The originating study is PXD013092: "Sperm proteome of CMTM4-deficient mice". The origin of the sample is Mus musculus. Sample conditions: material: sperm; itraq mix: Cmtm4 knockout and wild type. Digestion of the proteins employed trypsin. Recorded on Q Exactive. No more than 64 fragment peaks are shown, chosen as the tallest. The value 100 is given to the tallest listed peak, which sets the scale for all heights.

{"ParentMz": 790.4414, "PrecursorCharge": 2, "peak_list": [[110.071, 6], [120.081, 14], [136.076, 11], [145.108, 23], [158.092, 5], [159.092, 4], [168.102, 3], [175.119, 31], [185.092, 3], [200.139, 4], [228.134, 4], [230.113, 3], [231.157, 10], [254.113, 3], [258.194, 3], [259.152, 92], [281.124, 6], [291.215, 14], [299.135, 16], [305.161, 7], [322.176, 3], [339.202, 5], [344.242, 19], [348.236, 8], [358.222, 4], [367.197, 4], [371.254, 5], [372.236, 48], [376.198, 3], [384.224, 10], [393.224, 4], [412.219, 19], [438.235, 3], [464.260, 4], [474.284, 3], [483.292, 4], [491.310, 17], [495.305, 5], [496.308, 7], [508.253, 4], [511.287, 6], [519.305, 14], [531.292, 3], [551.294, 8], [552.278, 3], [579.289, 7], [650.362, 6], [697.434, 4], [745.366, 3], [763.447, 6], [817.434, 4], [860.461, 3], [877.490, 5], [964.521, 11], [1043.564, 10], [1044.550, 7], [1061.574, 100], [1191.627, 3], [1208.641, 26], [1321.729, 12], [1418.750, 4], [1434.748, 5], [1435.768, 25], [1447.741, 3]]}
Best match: [iTRAQ4plex]-NIFPSNLVSAAFR
Match confidence: 0.99
Modifications: an iTRAQ 4-plex tag on the N-terminus | Organism: Mus musculus | Observed mass: 1578.868 Da
Ions assigned: 1061.574 [y10], 259.152 [b1], 372.236 [b2], 175.119 [y1], 1208.641 [y11], 145.108 [cleaved tag], 412.219 [int PSNL], 344.242 [a2], 491.310 [a3], 299.135 [int PSN], 519.305 [b3], 120.081 [imm. F], 1321.729 [y12], 964.521 [y9], 1043.564 [y10-H2O], 231.157 [a1], 551.294 [y5], 1044.550 [y10-NH3], 305.161 [y2-NH3], 511.287 [int PSNLV], 650.362 [y6], 281.124 [int PSN-H2O], 763.447 [y7], 877.490 [y8], 158.092 [y1-NH3], 228.134 [int NL], 393.224 [y3], 817.434 [b6], 464.260 [y4], 200.139 [int NL-CO], 1191.627 [y11-NH3], 185.092 [int PS], 376.198 [y3-NH3], 230.113 [int SAA], 531.292 [y10 2+], 860.461 [y8-NH3]